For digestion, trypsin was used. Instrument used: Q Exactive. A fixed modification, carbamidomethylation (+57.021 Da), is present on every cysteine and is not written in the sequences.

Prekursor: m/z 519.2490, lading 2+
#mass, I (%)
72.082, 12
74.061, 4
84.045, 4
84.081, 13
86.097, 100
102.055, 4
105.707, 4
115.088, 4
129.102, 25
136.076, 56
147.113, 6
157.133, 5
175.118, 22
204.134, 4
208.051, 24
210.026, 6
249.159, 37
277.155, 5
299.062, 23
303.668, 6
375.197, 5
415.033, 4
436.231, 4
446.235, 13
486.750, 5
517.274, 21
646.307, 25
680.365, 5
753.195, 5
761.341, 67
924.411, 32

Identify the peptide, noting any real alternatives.
IYDEAAAER
Assignment confidence: confident, 99%
Alternative assignments: none in contention

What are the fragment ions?
y1 (175.12) | y3 (375.20) | y4 (446.24) | y5 (517.27) | y6 (646.31) | y7 (761.34) | y8 (924.41) | b2 (277.16) | a2 (249.16) | immonium E-H2O (84.05) | immonium L/I (86.10) | immonium E (102.06) | immonium Y (136.08)

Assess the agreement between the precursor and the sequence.
By calculation the m/z is 519.2485, which means an error of +0.9 ppm.

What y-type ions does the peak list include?
y1, y3, y4, y5, y6, y7 and y8.

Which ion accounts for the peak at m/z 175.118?
The peak at m/z 175.118 is the ion y1, which here means the last residue (R), charge 1+.

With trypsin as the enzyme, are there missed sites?
There are none.